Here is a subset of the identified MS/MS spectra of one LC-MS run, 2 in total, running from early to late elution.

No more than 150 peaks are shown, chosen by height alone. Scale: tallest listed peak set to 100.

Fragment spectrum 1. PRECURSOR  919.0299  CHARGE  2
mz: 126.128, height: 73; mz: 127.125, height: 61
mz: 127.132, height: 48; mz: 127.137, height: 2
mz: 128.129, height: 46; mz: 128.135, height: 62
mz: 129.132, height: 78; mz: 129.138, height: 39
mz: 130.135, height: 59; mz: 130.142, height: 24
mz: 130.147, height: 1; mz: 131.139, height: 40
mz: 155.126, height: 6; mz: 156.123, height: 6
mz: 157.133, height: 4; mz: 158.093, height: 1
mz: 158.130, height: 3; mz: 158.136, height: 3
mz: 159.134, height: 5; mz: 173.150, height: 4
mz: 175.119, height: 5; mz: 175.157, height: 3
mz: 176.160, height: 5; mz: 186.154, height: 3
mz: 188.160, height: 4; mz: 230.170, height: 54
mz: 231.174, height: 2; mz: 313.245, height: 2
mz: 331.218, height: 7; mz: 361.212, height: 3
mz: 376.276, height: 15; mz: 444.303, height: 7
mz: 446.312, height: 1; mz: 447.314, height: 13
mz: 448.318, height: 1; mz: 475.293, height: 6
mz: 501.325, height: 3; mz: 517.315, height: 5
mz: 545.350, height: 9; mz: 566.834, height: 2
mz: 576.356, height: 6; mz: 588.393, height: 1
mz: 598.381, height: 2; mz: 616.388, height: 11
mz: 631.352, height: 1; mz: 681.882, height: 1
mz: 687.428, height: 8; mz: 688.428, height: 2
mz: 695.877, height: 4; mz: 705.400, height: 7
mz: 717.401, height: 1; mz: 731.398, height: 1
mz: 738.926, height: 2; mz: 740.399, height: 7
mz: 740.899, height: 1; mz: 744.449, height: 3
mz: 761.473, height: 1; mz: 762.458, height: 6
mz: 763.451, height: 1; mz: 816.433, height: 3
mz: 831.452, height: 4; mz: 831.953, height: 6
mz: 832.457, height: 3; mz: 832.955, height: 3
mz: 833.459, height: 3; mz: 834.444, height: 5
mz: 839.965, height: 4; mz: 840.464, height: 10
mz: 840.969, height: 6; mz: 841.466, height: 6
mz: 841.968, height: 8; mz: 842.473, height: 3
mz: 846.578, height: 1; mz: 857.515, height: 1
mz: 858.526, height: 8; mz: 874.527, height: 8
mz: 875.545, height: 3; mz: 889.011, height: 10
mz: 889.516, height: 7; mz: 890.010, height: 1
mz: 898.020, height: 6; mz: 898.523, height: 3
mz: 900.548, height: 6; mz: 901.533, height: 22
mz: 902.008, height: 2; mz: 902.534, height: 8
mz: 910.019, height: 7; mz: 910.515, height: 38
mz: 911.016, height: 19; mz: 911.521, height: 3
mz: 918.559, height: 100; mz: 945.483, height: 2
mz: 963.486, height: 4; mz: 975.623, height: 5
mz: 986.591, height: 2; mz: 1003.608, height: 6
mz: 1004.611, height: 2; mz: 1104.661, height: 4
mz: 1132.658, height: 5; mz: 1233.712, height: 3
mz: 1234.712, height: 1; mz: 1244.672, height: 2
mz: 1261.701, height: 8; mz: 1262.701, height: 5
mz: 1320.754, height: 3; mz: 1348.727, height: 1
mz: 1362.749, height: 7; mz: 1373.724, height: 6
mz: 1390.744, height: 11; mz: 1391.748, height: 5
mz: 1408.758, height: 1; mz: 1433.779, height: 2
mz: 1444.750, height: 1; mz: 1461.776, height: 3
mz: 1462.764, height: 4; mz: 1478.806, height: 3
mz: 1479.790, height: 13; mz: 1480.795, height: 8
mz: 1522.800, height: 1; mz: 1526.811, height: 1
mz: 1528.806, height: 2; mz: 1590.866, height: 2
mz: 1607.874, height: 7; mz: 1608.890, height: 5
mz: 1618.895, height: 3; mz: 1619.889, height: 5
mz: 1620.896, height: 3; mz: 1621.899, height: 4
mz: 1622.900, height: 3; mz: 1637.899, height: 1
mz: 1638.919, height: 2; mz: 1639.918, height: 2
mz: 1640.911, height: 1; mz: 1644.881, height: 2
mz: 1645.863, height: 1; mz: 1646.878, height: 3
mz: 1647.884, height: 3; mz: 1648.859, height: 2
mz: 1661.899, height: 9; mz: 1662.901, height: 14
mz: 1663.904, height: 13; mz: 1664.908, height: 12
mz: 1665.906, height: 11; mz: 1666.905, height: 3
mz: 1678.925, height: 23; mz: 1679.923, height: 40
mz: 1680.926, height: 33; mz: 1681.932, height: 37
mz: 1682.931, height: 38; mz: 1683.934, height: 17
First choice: [TMT6plex]-MRK[TMT6plex]EEEEAK[TMT6plex] (prob. 0.99)
Modifications: a TMT 6/10/11-plex tag on the N-terminus, a TMT 6/10/11-plex tag on K3 and a TMT 6/10/11-plex tag on K9
Error: +3.7 ppm
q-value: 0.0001
Order taken from the database: none
Peak labels:
- reporter, 126.13
- reporter, 127.13
- reporter, 127.13
- reporter, 127.14
- reporter, 128.13
- reporter, 128.14
- reporter, 129.13
- reporter, 129.14
- reporter, 130.14
- reporter, 130.14
- reporter, 130.15
- reporter, 131.14
- whole tag, 230.17
- whole tag isotope, 231.17
- b1, 361.21
- y1, 376.28
- y2, 447.31
- y2 isotope, 448.32
- b2, 517.32
- b5++, 566.83
- y3, 576.36
- b6++, 631.35
- b7++, 695.88
- y4, 705.40
- b8++, 731.40
- y8++, 738.93
- y5-H2O, 816.43
- y5, 834.44
- a3, 846.58
- precursor-H2O++, 910.02
- precursor-NH3++, 910.52
- precursor-NH3++ isotope, 911.02
- precursor-NH3++ 2nd isotope, 911.52
- y6-H2O, 945.48
- y6, 963.49
- a4, 975.62
- b4-NH3, 986.59
- b4, 1003.61
- b4 isotope, 1004.61
- a5, 1104.66
- b5, 1132.66
- a6, 1233.71
- a6 isotope, 1234.71
- b6-NH3, 1244.67
- b6, 1261.70
- b6 isotope, 1262.70
- y7, 1320.75
- a7, 1362.75
- b7-NH3, 1373.72
- b7, 1390.74
- b7 isotope, 1391.75
- a8, 1433.78
- b8-NH3, 1444.75
- b8, 1461.78

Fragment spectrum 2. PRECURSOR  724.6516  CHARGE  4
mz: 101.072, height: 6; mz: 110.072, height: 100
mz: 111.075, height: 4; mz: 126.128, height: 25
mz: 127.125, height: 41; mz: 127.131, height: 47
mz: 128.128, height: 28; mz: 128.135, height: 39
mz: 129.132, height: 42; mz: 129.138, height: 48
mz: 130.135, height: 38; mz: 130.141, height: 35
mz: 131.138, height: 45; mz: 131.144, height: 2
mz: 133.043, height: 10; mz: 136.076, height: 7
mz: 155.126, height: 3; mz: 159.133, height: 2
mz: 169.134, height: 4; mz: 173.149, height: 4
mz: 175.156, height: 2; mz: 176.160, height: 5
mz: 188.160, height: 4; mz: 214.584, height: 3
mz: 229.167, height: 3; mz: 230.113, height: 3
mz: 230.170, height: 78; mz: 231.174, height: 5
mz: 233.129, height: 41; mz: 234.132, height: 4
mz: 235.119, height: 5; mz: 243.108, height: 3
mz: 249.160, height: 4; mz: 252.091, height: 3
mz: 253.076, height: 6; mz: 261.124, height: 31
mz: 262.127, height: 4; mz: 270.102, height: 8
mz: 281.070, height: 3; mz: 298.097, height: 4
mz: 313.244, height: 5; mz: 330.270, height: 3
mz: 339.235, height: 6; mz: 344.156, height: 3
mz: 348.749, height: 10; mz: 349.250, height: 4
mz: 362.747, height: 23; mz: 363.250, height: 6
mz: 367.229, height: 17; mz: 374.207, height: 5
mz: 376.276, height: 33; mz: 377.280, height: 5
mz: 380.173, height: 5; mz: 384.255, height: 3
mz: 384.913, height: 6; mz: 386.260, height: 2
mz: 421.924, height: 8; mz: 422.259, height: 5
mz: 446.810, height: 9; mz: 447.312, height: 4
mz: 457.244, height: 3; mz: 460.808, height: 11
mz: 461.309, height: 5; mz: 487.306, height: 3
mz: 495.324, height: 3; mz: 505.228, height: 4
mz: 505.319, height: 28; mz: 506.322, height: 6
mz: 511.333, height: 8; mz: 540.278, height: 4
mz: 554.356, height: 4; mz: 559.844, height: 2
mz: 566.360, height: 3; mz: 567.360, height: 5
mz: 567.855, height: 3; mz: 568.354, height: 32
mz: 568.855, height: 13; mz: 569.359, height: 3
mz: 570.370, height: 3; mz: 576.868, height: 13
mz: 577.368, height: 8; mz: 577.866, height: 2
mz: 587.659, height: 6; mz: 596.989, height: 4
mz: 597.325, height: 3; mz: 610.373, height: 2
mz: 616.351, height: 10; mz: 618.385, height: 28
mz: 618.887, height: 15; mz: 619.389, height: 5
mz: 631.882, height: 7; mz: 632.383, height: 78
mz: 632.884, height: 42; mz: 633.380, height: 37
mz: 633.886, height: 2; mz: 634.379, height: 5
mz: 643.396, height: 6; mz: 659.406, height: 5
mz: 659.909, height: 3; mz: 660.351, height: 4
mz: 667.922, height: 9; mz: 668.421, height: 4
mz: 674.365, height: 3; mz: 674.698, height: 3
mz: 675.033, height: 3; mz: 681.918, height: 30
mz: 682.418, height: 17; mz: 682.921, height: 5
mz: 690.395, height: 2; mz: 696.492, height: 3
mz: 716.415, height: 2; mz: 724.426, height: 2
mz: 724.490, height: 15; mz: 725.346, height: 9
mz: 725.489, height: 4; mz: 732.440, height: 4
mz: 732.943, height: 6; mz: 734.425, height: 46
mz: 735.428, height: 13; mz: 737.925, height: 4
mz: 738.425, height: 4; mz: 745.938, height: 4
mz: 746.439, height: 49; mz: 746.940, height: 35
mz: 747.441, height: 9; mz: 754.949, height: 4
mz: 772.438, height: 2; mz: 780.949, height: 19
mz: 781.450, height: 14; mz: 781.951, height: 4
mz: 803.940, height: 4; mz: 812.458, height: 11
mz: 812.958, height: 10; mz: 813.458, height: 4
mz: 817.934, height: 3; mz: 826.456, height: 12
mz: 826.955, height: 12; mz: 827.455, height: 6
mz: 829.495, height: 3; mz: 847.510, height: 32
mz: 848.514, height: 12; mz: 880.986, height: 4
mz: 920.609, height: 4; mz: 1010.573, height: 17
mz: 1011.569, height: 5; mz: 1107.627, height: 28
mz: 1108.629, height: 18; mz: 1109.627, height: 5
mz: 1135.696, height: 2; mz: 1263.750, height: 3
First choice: [TMT6plex]-HK[TMT6plex]PVTNQVEC[Carbamidomethyl]HPYLTQEK[TMT6plex] (prob. 0.99)
Modifications: a TMT 6/10/11-plex tag on the N-terminus, a TMT 6/10/11-plex tag on K2, carbamidomethylation on C10 and a TMT 6/10/11-plex tag on K18
Error: +3.2 ppm
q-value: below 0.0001
Order taken from the database: P3-V4, T15-Q16
Peak labels:
- Q immonium, 101.07
- H immonium, 110.07
- H immonium isotope, 111.08
- reporter, 126.13
- reporter, 127.13
- reporter, 127.13
- reporter, 128.13
- reporter, 128.14
- reporter, 129.13
- reporter, 129.14
- reporter, 130.14
- reporter, 130.14
- reporter, 131.14
- reporter, 131.14
- C(cam) immonium, 133.04
- Y immonium, 136.08
- internal TQ, 230.11
- whole tag, 230.17
- whole tag isotope, 231.17
- internal PY-CO, 233.13
- internal PY-CO isotope, 234.13
- internal HP, 235.12
- internal NQ, 243.11
- internal PY, 261.12
- internal PY isotope, 262.13
- internal C[Carbamidomethyl]H-CO, 270.10
- internal C[Carbamidomethyl]H, 298.10
- a1, 339.24
- internal TNQ, 344.16
- b2++, 362.75
- b2++ isotope, 363.25
- b1, 367.23
- internal PYL, 374.21
- y1, 376.28
- y1 isotope, 377.28
- b7+++, 421.92
- b7+++ isotope, 422.26
- b4++, 460.81
- b4++ isotope, 461.31
- y2-H2O, 487.31
- y2, 505.32
- y2 isotope, 506.32
- b5++, 511.33
- internal PVTNQ, 540.28
- b6-NH3++, 559.84
- b6++, 568.35
- b6++ isotope, 568.86
- b6++ 2nd isotope, 569.36
- b11+++, 596.99
- b11+++ isotope, 597.33
- y3-NH3, 616.35
- b7++, 632.38
- b7++ isotope, 632.88
- b8++, 681.92
- b8++ isotope, 682.42
- b8++ 2nd isotope, 682.92
- a2, 696.49
- y4-H2O, 716.42
- y4, 734.43
- y4 isotope, 735.43
- b9-NH3++, 737.93
- b9-NH3++ isotope, 738.43
- b9++, 746.44
- b9++ isotope, 746.94
- b9++ 2nd isotope, 747.44
- b10-NH3++, 817.93
- b10++, 826.46
- b10++ isotope, 826.96
- b10++ 2nd isotope, 827.46
- y5-H2O, 829.50
- y5, 847.51
- y5 isotope, 848.51
- b4, 920.61
- y6, 1010.57
- y6 isotope, 1011.57
- y7, 1107.63
- y7 isotope, 1108.63
- y7 2nd isotope, 1109.63
- b6, 1135.70
- b7, 1263.75

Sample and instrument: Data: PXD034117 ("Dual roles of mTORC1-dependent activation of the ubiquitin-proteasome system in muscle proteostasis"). The biological source of the sample is Mus musculus. The sample: material: skeletal muscle. Enzyme used for proteolysis: trypsin. The peptides were measured on Q Exactive HF.